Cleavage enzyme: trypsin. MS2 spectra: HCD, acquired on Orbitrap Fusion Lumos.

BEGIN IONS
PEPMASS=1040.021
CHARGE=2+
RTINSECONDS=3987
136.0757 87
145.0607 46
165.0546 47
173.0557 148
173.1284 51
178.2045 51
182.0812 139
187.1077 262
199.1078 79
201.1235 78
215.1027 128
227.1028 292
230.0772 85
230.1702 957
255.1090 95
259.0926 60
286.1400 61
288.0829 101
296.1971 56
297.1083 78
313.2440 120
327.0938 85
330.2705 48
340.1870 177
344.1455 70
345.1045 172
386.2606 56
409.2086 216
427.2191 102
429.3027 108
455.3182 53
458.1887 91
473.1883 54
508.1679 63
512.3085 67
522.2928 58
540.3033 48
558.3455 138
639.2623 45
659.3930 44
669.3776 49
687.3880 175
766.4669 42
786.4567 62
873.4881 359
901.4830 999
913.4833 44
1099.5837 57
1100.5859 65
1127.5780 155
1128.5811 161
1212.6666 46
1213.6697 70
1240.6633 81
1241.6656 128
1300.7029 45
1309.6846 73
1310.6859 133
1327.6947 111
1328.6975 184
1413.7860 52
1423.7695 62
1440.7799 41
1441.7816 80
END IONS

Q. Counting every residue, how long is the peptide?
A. 17 residues long.

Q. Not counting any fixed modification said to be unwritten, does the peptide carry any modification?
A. Yes. Mods: a TMT 6/10/11-plex tag on K6.

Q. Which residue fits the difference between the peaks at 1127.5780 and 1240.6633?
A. With a residue mass of 113.0841, leucine or isoleucine (L/I) matches the gap of 113.0853.

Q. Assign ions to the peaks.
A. imm. Y (136.0757); y(1) (182.0812); a(2) (187.1077); b(2) (215.1027); int GDG (230.0772); cleaved tag (230.1702); int LGD (286.1400); int DGD (288.0829); y(2) (297.1083); int PEL (340.1870); b(3) (344.1455); int GDGD (345.1045); int PELS (427.2191); b(4) (473.1883); y(5)-H2O (508.1679); int PELSL (540.3033); int EAK[+229.1629] (558.3455); y(6) (639.2623); int EEAK[+229.1629] (687.3880); a(6) (873.4881); b(6) (901.4830); a(8) (1099.5837); a(8) isotope (1100.5859); b(8) (1127.5780); b(8) isotope (1128.5811); a(9) (1212.6666); b(9) (1240.6633); b(10)-H2O (1309.6846); b(10) (1327.6947); b(11) (1440.7799)

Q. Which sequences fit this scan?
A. DVEEAK[+229.1629]PELSLLGDGDY, confident, 99%